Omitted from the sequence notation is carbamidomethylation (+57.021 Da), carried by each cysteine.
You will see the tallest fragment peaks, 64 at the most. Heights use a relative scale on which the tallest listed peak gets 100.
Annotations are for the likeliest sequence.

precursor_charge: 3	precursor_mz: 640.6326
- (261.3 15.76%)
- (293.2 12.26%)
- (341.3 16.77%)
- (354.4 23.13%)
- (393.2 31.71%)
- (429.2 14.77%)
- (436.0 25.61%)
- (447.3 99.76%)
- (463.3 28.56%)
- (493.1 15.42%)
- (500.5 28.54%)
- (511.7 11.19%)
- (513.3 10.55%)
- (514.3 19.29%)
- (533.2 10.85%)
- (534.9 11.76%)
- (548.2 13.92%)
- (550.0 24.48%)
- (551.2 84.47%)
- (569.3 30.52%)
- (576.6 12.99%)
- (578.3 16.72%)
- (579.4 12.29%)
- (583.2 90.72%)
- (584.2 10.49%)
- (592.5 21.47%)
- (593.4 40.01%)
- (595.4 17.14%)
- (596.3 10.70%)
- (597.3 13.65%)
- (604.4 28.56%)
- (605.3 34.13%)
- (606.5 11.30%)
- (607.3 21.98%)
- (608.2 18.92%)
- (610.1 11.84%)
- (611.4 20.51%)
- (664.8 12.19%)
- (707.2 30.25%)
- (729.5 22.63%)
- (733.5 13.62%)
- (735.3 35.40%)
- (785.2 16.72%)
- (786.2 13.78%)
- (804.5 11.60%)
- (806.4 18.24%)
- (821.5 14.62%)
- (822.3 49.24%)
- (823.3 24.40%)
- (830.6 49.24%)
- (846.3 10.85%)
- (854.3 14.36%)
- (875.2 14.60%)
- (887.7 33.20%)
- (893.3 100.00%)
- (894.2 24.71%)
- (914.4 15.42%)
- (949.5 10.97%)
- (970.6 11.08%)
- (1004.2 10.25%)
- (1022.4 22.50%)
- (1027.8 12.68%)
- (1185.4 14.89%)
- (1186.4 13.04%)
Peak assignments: 261.3 (y2), 341.3 (b3), 354.4 (y6++), 447.3 (y8++), 463.3 (y4), 511.7 (y9++), 514.3 (b9++), 550.0 (b10++), 593.4 (y10++), 604.4 (b6-H2O), 605.3 (b6-NH3), 607.3 (b11++), 664.8 (b12++), 707.2 (y6), 729.5 (b13++), 735.3 (b7), 821.5 (b15-H2O++), 822.3 (y7), 823.3 (y7 iso1), 830.6 (b15++), 854.3 (y15++), 887.7 (b16++), 893.3 (y8), 894.2 (y8 iso1), 1022.4 (y9), 1185.4 (y10), 1186.4 (y10 iso1)
Proposed peptide: PDKPALIYEADDESDNK
Conf.: 99%
Next best: none in contention
Modifications: none
Chemical formula: C82H126N20O33
Precursor mass error: -1.9 ppm
Bonds covered: 11 of 16
Source protein: Acetyl-coenzyme A synthetase 2 (ACS2, P52910)
Protein positions: 105-121
Residues whose order the peaks leave open: P1-D2, P4-I7, S14-D15

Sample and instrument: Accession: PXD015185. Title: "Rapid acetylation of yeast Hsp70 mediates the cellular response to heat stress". The biological source of the sample is Saccharomyces cerevisiae. Protease: trypsin. Fragment masses are of low resolution, good to about 0.5 m/z.